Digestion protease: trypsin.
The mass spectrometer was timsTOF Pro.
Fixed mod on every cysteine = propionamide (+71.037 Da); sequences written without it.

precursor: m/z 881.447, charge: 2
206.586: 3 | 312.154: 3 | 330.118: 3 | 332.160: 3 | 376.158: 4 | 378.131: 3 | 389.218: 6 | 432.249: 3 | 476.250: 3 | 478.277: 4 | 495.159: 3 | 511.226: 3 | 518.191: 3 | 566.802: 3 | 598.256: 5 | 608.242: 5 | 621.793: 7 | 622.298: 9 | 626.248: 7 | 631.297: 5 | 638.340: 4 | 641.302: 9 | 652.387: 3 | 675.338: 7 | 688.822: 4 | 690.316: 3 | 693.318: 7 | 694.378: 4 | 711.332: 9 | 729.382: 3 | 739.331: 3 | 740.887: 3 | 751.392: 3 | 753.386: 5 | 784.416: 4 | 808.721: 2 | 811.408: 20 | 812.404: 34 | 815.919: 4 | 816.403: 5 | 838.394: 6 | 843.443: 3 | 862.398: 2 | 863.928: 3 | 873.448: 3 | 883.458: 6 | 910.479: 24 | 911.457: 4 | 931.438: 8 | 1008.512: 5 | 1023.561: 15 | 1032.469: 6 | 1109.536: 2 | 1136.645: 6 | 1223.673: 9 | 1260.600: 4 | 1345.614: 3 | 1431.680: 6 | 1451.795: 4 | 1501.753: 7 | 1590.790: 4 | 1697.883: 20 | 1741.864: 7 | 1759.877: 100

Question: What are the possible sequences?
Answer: IM[Oxidation]DYSLLVGIHDVDR
P(correct): 0.99

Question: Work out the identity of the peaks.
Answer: y8 (910.48); y7 (811.41); y9 (1023.56); y11 (1223.67); y5 (641.30); b6-CH4SO (675.34); y13 (1501.75); b5 (626.25); y3 (389.22); y10 (1136.65); b9 (1008.51); y14-NH3²⁺ (816.40); a5 (598.26); b5-H2O (608.24); b3 (376.16); b6 (739.33); b3-CH4SO (312.15); y13²⁺ (751.39)

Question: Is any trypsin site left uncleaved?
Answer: None were missed.

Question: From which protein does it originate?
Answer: Phosphatidylinositol 5-phosphate 4-kinase type-2 beta (PIP4K2B, P78356), residues 276 to 290.

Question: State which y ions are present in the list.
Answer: y3, y5, y7, y8, y9, y10, y11 and y13.

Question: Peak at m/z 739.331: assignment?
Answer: m/z 739.331 is labelled b6, which refers to the first 6 residues (IMDYSL), charge 1+.